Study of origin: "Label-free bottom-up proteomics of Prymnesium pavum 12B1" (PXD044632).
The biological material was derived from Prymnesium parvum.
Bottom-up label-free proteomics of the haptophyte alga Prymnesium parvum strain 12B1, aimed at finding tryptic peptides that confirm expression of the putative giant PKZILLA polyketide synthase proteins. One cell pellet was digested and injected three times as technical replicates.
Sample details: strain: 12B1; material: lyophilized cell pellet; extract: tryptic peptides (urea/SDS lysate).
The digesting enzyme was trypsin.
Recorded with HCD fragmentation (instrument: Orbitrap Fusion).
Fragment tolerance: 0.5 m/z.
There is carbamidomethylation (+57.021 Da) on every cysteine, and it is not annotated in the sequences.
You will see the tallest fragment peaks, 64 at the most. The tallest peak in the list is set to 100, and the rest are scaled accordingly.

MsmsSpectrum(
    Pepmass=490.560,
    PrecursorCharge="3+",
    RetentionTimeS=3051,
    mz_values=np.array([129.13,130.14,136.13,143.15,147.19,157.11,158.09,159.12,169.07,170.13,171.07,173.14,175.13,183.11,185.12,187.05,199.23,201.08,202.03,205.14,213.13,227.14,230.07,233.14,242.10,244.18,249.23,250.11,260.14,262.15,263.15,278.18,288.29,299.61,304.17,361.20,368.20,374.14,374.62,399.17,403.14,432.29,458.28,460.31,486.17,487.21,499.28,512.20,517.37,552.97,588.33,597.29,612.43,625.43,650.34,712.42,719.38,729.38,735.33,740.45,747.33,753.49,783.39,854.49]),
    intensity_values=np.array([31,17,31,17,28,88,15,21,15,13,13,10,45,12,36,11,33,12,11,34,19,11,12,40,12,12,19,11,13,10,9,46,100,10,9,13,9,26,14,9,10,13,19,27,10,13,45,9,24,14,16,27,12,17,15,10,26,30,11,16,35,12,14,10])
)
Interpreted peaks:
ion	m/z
y1 +R	175.13
y2 +L	288.29
y3 +D	403.14
y4 +G	460.31
y5 +H	597.29
y6 +W	783.39
b2 +LA	185.12
a2 or y1-H2O	157.11
immonium W	159.12
Suggested sequence: LADGSNEWHGDLR
How sure: 99%
Other contenders: n/a
Formula: C62H92N20O22
Calculated monoisotopic mass: 1468.6695 Da
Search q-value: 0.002